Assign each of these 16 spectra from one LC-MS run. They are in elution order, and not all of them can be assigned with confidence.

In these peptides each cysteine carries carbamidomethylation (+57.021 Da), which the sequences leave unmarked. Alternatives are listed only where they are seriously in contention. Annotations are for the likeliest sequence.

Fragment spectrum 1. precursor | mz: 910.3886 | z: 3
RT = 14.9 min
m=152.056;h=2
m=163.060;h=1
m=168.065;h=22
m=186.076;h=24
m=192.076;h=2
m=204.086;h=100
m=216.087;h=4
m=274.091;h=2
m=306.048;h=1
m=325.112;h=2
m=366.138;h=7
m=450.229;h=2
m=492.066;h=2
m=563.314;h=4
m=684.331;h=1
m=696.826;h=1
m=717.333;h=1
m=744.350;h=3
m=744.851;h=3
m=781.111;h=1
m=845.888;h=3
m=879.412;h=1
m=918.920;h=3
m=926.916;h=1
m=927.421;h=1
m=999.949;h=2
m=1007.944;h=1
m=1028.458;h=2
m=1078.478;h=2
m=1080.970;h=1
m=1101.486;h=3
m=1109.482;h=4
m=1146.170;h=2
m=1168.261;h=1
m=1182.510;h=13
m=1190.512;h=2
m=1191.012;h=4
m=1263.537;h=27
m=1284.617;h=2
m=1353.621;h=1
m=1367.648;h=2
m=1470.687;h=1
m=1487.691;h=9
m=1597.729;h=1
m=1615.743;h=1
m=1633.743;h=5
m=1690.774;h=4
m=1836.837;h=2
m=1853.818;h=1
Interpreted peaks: 204.09 = ox HexNAc, 186.08 = ox HexNAc-H2O, 168.07 = ox HexNAc-2H2O, 1487.69 = Y1, 366.14 = ox HexHexNAc, 1633.74 = Y1+Fuc, 1690.77 = Y2, 563.31 = y5, 845.89 = Y2^2, 744.85 = Y1^2 iso1, 744.35 = Y1^2, 918.92 = Y2+Fuc^2, 1284.62 = Y0, 1836.84 = Y2+Fuc, 450.23 = y4, 927.42 = Y3^2 iso1, 926.92 = Y3^2, 879.41 = y8, 1007.94 = Y4^2
Best match: YKN[+1444.5339]NSDISSTR
Estimated confidence: 90%
Modified residues: an N-glycan of composition HexNAc4Hex3Fuc1 on N3

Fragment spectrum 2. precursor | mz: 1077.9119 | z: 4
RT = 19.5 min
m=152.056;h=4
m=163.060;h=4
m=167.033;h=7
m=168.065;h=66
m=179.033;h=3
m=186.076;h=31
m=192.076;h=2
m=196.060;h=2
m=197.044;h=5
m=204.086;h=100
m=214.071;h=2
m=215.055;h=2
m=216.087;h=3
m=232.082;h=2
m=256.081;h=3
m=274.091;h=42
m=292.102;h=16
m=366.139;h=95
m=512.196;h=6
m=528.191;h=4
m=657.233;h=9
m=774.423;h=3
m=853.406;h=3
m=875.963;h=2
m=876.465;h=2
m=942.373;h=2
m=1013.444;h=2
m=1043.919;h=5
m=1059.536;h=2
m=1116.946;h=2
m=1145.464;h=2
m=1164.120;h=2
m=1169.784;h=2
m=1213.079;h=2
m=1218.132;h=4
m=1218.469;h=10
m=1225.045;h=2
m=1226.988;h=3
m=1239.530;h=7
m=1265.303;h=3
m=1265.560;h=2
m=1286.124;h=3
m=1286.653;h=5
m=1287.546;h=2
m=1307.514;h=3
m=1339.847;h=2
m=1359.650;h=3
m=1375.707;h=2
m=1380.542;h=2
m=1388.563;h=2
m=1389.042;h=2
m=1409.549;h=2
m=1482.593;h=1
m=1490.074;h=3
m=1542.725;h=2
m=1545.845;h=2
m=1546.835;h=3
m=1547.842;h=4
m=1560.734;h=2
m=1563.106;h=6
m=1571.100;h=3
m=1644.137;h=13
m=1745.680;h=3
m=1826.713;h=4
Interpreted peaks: 204.09 = ox HexNAc, 366.14 = ox HexHexNAc, 168.07 = ox HexNAc-2H2O, 274.09 = ox NeuAc-H2O, 186.08 = ox HexNAc-H2O, 292.10 = ox NeuAc, 1218.47 = Y2+Fuc^2, 657.23 = ox HexHexNAcNeuAc, 1239.53 = y10, 512.20 = ox HexHexNAcFuc, 1043.92 = Y1^2, 528.19 = ox Hex2HexNAc, 1826.71 = y15, 1307.51 = Y4^2, 853.41 = y7, 1116.95 = Y1+Fuc^2, 942.37 = Y0^2, 1388.56 = Y5^2, 1013.44 = y8, 1145.46 = Y2^2
Best match: GPN[+2424.8671]CSEPECPGNCHLR
Estimated confidence: 90%
Modified residues: an N-glycan of composition HexNAc5Hex6Fuc1NeuAc1 on N3

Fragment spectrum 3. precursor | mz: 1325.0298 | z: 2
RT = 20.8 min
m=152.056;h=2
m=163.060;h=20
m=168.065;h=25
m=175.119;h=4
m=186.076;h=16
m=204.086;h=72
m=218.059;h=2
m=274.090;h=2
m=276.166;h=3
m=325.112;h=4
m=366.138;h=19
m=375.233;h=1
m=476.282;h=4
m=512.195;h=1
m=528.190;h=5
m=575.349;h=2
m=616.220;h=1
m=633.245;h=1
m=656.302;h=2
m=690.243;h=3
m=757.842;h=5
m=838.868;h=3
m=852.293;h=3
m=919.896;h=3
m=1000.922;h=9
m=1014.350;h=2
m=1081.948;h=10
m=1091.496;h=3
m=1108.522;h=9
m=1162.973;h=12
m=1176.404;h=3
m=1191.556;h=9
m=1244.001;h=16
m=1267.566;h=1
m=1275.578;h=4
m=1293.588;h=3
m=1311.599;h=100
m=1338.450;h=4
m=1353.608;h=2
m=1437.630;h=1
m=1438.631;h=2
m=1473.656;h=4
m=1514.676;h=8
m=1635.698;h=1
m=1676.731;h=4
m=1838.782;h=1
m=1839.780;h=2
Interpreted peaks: 1311.60 = Y1, 204.09 = ox HexNAc, 168.07 = ox HexNAc-2H2O, 366.14 = ox HexHexNAc, 186.08 = ox HexNAc-H2O, 1108.52 = Y0, 1000.92 = Y5^2, 1514.68 = Y2, 757.84 = Y2^2, 528.19 = ox Hex2HexNAc, 476.28 = y4, 1676.73 = Y3, 175.12 = y1, 838.87 = Y3^2, 276.17 = y2, 919.90 = Y4^2, 218.06 = b2, 1839.78 = Y4 iso1, 656.30 = Y1^2, 575.35 = y5, 616.22 = b6-NH3, 375.23 = y3, 1838.78 = Y4, 633.25 = b6
Best match: GCMANVTVTR plus an N-glycan near 1541 Da; its composition is open
Estimated confidence: 90%

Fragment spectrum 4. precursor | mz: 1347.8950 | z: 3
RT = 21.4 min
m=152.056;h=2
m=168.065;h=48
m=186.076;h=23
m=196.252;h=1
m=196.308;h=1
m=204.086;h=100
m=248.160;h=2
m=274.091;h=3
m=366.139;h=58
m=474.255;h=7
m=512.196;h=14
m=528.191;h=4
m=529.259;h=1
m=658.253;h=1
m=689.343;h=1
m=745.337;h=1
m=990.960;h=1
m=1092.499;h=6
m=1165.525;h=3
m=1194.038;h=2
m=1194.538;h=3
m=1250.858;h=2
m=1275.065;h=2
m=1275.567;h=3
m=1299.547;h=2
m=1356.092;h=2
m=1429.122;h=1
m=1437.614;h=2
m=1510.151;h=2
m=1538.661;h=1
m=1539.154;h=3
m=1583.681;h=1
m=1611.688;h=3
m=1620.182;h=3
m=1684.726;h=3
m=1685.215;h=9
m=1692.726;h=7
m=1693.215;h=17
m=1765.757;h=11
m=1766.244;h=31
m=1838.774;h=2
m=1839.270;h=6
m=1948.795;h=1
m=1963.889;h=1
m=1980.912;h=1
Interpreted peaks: 204.09 = ox HexNAc, 366.14 = ox HexHexNAc, 168.07 = ox HexNAc-2H2O, 186.08 = ox HexNAc-H2O, 512.20 = ox HexHexNAcFuc, 474.26 = y4, 1092.50 = Y1^2, 528.19 = ox Hex2HexNAc, 1194.54 = Y2^2 iso1, 1275.57 = Y3^2 iso1, 1165.53 = Y1+Fuc^2, 1356.09 = Y4^2, 248.16 = y2, 1194.04 = Y2^2, 1275.07 = Y3^2, 990.96 = Y0^2, 745.34 = b7, 689.34 = y6, 1980.91 = Y0, 529.26 = b5
Best match: GKDLDTDFTNNASQPETK carrying about 2061 Da of N-glycan of unsettled composition
Estimated confidence: 90%

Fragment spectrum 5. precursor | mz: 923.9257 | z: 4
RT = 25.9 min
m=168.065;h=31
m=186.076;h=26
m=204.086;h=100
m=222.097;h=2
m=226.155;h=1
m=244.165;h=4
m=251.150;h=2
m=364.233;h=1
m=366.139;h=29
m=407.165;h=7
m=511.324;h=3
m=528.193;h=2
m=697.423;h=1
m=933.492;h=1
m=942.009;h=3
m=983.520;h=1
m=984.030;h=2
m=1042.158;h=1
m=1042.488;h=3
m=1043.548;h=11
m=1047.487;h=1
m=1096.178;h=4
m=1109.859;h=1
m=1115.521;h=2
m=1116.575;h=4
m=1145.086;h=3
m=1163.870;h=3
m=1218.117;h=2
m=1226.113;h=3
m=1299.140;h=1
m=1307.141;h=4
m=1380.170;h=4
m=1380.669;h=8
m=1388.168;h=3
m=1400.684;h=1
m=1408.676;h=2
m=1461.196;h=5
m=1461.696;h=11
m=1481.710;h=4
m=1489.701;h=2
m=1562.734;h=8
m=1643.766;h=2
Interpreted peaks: 204.09 = ox HexNAc, 168.07 = ox HexNAc-2H2O, 366.14 = ox HexHexNAc, 186.08 = ox HexNAc-H2O, 1043.55 = Y1^2, 244.17 = y2, 1116.58 = Y1+Fuc^2, 1307.14 = Y4^2, 1145.09 = Y2^2, 511.32 = y5, 1388.17 = Y5^2, 942.01 = Y0^2, 1226.11 = Y3^2, 251.15 = b2, 1218.12 = Y2+Fuc^2, 528.19 = ox Hex2HexNAc, 364.23 = b3, 697.42 = y7, 226.16 = y2-H2O
Best match: LHINHNN[+1809.6661]LTESVGPLPK
Estimated confidence: 90%
Modified residues: an N-glycan of composition HexNAc5Hex4Fuc1 on N7

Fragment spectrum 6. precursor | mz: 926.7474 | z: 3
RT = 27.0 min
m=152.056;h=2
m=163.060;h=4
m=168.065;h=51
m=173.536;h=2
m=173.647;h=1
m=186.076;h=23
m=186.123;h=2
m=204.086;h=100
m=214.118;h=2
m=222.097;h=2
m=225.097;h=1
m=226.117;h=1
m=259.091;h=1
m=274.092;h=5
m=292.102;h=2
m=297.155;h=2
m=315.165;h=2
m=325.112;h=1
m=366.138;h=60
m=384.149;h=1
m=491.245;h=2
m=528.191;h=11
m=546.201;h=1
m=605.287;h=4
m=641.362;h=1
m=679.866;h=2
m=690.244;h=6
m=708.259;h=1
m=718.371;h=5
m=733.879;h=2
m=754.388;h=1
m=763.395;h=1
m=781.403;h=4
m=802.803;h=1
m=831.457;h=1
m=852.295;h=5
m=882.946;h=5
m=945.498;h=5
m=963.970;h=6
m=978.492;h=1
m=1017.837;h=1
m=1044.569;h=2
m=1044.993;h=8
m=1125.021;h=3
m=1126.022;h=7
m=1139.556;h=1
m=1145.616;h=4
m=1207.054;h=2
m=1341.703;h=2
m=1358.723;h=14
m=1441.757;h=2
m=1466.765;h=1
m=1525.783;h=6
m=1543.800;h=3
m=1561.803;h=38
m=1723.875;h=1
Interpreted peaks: 204.09 = ox HexNAc, 366.14 = ox HexHexNAc, 168.07 = ox HexNAc-2H2O, 1561.80 = Y1, 186.08 = ox HexNAc-H2O, 1358.72 = Y0, 528.19 = ox Hex2HexNAc, 1044.99 = Y4^2, 1126.02 = Y5^2, 963.97 = Y3^2, 945.50 = y8, 882.95 = Y2^2, 718.37 = y6, 1145.62 = y10, 781.40 = Y1^2, 605.29 = y5, 491.25 = y4, 214.12 = b2, 679.87 = Y0^2, 297.16 = b3-H2O, 1044.57 = y9, 315.17 = b3, 186.12 = a2, 831.46 = y7, 641.36 = b6
Best match: NVTVNILNDQTK, glycosylated (about 1420 Da of glycan, composition uncertain)
Estimated confidence: 90%

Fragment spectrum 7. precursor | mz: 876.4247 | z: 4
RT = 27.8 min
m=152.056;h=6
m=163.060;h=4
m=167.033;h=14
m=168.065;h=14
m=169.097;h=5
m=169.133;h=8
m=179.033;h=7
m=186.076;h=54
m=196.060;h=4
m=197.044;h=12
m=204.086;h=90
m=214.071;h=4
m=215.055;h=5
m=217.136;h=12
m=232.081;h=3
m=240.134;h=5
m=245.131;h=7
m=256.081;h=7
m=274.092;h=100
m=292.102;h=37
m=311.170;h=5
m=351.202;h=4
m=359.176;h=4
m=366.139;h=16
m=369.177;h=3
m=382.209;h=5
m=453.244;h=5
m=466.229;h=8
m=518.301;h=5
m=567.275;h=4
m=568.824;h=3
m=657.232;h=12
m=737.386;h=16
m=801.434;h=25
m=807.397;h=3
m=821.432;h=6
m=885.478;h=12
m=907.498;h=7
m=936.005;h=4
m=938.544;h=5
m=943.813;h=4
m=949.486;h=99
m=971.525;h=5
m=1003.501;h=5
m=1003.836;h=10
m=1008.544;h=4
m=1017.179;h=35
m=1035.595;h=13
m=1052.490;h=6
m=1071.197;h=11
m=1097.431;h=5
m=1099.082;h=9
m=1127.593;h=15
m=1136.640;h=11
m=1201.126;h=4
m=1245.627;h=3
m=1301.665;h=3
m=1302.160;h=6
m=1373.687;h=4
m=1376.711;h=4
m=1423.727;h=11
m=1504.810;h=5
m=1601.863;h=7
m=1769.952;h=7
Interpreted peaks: 274.09 = ox NeuAc-H2O, 949.49 = Y0^3, 204.09 = ox HexNAc, 186.08 = ox HexNAc-H2O, 292.10 = ox NeuAc, 1017.18 = Y1^3, 801.43 = y15^2, 366.14 = ox HexHexNAc, 1127.59 = y23^2, 168.07 = ox HexNAc-2H2O, 1035.60 = y9, 885.48 = y17^2, 217.14 = a2, 657.23 = ox HexHexNAcNeuAc, 1136.64 = y10, 1423.73 = Y0^2, 1099.08 = y22^2, 466.23 = internal PPGVD, 1769.95 = y17, 1601.86 = y15, 245.13 = b2, 1302.16 = y26^2 iso1, 938.54 = y8, 971.53 = y19^2, 169.10 = internal PA, 1504.81 = y14, 518.30 = y9^2, 567.28 = internal PPGVDT, 351.20 = internal PPGV, 1201.13 = y24^2, 359.18 = b3, 936.01 = y18^2, 1301.67 = y26^2, 568.82 = y10^2, 369.18 = internal PGVD
Best match: IMNSFGPSAATPAPPGVDTPPPSRPEKK, carrying O-linked sugar of composition HexNAc1Hex1NeuAc1 (+656.228 Da) at an undetermined site
Estimated confidence: 90%

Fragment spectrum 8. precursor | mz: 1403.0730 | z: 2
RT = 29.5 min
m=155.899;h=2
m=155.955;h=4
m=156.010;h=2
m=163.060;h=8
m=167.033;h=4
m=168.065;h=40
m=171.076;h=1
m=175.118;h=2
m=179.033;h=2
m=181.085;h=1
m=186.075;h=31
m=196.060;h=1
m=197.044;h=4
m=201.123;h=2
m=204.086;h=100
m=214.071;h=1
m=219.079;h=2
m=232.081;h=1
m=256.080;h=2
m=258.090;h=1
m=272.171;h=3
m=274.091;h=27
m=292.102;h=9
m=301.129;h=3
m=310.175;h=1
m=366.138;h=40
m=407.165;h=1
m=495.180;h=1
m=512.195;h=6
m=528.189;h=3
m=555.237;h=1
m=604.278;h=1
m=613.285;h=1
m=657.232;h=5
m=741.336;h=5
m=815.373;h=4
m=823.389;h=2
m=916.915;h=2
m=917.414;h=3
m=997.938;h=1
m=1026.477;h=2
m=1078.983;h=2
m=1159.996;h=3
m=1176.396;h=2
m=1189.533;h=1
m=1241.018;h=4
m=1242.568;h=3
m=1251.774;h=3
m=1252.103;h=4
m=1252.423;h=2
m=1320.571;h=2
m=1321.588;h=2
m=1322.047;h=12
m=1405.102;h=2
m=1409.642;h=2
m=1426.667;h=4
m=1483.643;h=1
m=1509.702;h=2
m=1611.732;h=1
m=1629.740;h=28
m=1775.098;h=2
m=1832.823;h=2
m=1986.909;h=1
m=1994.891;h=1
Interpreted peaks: 204.09 = ox HexNAc, 168.07 = ox HexNAc-2H2O, 366.14 = ox HexHexNAc, 186.08 = ox HexNAc-H2O, 1629.74 = Y1, 741.34 = y5, 815.37 = Y1^2, 1426.67 = Y0, 528.19 = ox Hex2HexNAc, 917.41 = Y2^2 iso1, 1160.00 = Y5^2, 301.13 = internal HY, 916.92 = Y2^2, 1078.98 = Y4^2, 1832.82 = Y2, 823.39 = b7, 201.12 = a2, 1994.89 = Y3, 997.94 = Y3^2, 310.18 = y2, 604.28 = y4, 555.24 = b5-H2O
Best match: DLNETIHYMYK plus an N-glycan near 1378 Da; its composition is open
Estimated confidence: 90%

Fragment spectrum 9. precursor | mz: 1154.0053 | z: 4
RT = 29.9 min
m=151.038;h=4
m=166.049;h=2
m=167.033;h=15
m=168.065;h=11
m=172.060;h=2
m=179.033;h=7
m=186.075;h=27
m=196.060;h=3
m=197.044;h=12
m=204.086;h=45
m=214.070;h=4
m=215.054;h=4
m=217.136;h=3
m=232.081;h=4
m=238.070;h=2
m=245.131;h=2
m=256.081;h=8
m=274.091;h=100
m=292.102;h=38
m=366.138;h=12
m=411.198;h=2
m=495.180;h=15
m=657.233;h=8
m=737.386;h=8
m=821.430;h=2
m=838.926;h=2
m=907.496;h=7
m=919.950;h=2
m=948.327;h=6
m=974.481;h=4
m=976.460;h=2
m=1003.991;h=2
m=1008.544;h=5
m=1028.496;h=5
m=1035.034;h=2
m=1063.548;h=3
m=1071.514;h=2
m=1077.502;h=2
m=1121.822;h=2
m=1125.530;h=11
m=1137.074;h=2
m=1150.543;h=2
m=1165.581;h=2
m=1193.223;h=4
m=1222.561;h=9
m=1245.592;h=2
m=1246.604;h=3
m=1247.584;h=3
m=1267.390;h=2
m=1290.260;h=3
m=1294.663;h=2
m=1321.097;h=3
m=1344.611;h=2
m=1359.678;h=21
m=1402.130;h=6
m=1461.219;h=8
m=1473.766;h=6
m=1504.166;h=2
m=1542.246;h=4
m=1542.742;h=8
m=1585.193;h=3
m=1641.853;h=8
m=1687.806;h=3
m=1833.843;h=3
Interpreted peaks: none
Best match: no peptide assigned

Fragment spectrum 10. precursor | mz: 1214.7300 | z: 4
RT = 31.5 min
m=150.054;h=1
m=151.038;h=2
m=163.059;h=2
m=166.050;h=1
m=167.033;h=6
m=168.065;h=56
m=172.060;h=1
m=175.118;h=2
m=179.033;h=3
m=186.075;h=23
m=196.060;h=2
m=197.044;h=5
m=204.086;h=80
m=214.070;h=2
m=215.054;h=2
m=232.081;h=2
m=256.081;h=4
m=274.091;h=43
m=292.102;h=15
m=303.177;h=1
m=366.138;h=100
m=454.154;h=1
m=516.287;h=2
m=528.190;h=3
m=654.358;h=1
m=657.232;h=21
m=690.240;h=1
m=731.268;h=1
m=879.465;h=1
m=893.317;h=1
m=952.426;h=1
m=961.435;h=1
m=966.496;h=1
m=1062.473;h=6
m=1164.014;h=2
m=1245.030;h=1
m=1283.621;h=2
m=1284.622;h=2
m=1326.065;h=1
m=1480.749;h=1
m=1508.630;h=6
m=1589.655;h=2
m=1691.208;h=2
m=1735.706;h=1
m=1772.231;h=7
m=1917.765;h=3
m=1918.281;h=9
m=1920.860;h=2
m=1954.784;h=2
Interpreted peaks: 366.14 = ox HexHexNAc, 204.09 = ox HexNAc, 168.07 = ox HexNAc-2H2O, 274.09 = ox NeuAc-H2O, 186.08 = ox HexNAc-H2O, 657.23 = ox HexHexNAcNeuAc, 292.10 = ox NeuAc, 1062.47 = Y1^2, 528.19 = ox Hex2HexNAc, 175.12 = y1, 1164.01 = Y2^2, 1920.86 = Y0, 516.29 = y4, 303.18 = y2, 1326.07 = Y4^2, 879.47 = y7, 1245.03 = Y3^2, 966.50 = y8
Best match: QNQCFYNSSYLNVQR with an N-glycan of composition HexNAc6Hex7NeuAc2 (+2935.037 Da) (unlocalised)
Estimated confidence: 90%

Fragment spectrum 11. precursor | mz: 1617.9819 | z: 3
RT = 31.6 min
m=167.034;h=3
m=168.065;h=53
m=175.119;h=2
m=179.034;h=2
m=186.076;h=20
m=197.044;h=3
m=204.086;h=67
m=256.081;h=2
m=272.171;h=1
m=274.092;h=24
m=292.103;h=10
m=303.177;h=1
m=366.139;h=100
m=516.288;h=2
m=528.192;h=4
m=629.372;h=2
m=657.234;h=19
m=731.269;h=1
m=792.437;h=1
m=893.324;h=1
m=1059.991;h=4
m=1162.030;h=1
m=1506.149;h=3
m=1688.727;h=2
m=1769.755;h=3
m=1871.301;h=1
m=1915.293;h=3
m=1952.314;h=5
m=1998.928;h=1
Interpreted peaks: none
Best match: no peptide assigned

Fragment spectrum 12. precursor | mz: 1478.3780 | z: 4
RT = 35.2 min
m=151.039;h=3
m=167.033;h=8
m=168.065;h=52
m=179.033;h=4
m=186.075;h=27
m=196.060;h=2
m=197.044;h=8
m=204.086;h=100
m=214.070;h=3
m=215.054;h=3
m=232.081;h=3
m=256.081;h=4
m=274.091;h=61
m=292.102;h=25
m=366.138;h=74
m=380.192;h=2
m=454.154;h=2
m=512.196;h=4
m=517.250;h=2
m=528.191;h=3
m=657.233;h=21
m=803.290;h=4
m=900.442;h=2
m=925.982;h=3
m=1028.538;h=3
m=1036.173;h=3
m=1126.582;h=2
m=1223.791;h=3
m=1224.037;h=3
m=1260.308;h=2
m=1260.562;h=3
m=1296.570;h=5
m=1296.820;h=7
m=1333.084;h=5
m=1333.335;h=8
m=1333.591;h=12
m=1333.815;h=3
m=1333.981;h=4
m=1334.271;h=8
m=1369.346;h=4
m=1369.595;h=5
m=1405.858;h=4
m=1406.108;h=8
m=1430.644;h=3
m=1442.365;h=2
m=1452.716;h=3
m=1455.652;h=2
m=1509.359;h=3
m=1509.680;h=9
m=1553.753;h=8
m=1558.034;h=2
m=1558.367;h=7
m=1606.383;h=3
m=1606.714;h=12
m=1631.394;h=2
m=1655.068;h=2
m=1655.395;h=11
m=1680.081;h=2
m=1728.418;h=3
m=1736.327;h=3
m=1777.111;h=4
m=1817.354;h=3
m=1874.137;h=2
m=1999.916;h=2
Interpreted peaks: none
Best match: none found

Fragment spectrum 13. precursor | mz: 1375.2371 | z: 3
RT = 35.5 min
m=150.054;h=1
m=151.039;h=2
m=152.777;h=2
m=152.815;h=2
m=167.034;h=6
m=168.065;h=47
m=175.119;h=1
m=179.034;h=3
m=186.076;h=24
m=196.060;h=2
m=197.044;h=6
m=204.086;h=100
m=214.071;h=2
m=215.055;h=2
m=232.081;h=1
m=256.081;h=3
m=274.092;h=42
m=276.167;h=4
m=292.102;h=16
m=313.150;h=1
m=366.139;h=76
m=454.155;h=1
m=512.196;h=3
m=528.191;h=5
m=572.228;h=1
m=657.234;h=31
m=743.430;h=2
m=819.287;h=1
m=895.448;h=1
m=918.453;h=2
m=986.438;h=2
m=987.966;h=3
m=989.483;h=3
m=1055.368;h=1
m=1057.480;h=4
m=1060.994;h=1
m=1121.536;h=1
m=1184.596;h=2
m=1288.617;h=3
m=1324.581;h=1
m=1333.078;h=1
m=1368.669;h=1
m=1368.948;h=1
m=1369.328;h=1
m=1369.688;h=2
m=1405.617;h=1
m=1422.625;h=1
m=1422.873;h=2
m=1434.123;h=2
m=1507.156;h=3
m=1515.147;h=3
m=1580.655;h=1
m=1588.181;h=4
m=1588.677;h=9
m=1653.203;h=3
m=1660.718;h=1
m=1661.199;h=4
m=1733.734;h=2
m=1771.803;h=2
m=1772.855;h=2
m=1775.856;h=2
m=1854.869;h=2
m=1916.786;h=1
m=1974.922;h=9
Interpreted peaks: 204.09 = ox HexNAc, 366.14 = ox HexHexNAc, 168.07 = ox HexNAc-2H2O, 274.09 = ox NeuAc-H2O, 657.23 = ox HexHexNAcNeuAc, 186.08 = ox HexNAc-H2O, 292.10 = ox NeuAc, 1974.92 = Y1, 528.19 = ox Hex2HexNAc, 276.17 = y2, 1057.48 = b9, 987.97 = Y1^2, 512.20 = ox HexHexNAcFuc, 986.44 = b8, 1060.99 = Y1+Fuc^2, 175.12 = y1
Best match: VCQDCPLLAPLN[+2350.8304]DTR as its M+1 isotope
Estimated confidence: 90%
Modified residues: an N-glycan of composition HexNAc4Hex5Fuc1NeuAc2 on N12

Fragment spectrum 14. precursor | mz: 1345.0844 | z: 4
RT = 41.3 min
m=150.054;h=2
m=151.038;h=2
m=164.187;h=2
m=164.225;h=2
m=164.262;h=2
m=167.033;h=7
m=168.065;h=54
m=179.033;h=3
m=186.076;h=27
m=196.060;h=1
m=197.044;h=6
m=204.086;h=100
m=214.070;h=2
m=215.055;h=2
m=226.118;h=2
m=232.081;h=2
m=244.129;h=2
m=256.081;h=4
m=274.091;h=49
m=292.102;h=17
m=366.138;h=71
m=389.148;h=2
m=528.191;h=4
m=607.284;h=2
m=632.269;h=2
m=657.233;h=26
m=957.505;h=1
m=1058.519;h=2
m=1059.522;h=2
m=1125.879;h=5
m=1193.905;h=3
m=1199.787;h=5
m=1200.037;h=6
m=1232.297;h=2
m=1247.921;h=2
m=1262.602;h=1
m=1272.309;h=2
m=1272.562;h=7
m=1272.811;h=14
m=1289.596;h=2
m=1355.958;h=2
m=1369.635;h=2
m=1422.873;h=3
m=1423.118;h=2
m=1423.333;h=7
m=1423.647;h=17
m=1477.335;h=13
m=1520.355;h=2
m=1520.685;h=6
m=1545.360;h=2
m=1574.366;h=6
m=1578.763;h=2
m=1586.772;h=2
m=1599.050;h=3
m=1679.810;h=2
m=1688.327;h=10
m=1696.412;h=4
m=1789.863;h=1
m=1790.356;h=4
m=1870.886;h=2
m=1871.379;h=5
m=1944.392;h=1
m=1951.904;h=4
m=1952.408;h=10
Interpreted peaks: none
Best match: no peptide assigned

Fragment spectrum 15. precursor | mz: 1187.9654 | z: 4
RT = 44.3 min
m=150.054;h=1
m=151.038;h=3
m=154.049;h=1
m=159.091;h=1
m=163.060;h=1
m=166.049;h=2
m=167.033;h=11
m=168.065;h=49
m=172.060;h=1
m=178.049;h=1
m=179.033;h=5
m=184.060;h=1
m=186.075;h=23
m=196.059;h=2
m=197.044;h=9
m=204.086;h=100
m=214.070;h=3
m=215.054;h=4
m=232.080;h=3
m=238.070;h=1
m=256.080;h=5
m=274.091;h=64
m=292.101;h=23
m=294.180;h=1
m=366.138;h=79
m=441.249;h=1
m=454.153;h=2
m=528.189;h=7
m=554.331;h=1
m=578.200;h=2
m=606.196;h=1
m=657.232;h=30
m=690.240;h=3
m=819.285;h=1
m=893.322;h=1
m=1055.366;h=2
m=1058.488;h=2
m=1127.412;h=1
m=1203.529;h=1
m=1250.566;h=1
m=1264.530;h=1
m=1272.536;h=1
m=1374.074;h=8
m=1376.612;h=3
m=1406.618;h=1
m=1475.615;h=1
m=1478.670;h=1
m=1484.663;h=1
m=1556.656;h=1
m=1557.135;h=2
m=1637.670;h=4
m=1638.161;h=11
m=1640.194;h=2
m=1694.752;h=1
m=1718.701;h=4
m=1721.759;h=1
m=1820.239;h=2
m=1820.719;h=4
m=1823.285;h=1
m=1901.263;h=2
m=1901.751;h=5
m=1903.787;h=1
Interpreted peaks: 204.09 = ox HexNAc, 366.14 = ox HexHexNAc, 274.09 = ox NeuAc-H2O, 168.07 = ox HexNAc-2H2O, 657.23 = ox HexHexNAcNeuAc, 186.08 = ox HexNAc-H2O, 292.10 = ox NeuAc, 1638.16 = Y4^2 iso1, 1374.07 = Y1^2, 528.19 = ox Hex2HexNAc, 1637.67 = Y4^2, 1718.70 = Y5^2, 578.20 = a5, 294.18 = y2, 554.33 = y4, 159.09 = immonium W, 606.20 = b5, 441.25 = y3, 1272.54 = Y0^2, 1475.62 = Y2^2, 1127.41 = b10, 1203.53 = y10
Best match: CSDGWSFDATTLDDN[+2204.7724]GTM[+15.9949]LFFK
Estimated confidence: 90%
Modified residues: an N-glycan of composition HexNAc4Hex5NeuAc2 on N15 and oxidation on M18

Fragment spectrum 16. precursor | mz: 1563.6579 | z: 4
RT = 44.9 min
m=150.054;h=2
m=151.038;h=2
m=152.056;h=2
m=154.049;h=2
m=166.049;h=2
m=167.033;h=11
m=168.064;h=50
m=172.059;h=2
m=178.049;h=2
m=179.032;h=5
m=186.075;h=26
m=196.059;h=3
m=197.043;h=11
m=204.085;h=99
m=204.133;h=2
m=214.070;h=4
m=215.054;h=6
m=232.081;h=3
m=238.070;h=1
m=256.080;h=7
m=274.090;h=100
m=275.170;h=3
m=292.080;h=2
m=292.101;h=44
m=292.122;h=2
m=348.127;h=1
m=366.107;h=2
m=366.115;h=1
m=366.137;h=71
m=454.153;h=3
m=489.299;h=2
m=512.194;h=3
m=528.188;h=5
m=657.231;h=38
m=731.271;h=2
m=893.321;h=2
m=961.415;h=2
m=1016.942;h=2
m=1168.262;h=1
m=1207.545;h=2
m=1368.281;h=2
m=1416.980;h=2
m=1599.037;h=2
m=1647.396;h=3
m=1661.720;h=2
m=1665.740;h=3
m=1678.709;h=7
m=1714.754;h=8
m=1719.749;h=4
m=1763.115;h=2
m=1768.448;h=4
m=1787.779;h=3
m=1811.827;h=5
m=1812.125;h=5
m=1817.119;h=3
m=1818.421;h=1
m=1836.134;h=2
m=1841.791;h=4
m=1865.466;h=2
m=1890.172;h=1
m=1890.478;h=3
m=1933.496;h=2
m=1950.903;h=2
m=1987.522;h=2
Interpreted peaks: 274.09 = ox NeuAc-H2O, 204.09 = ox HexNAc, 366.14 = ox HexHexNAc, 168.06 = ox HexNAc-2H2O, 292.10 = ox NeuAc, 657.23 = ox HexHexNAcNeuAc, 186.08 = ox HexNAc-H2O, 1678.71 = b15, 528.19 = ox Hex2HexNAc, 512.19 = ox HexHexNAcFuc, 275.17 = y3, 489.30 = y5, 1207.55 = b11, 1416.98 = Y1+Fuc^3, 1016.94 = b18^2, 204.13 = y2, 961.42 = b9, 1368.28 = Y1^3
Best match: KEEEPSSSSVFNQNDPWAPTVDFSDFINN[+2350.8304]ETIAGK as its M+1 isotope
Estimated confidence: 90%
Modified residues: an N-glycan of composition HexNAc4Hex5Fuc1NeuAc2 on N29

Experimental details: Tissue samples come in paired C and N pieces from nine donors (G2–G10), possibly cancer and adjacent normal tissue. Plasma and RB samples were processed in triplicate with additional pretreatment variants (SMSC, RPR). Proteins digested either in solution (ISD) or by protein aggregation capture (PAC); optional plasma pretreatments coded SMSC and RPR; LC-MS/MS proteomics. Proteins were digested with trypsin. The method of fragmentation was HCD.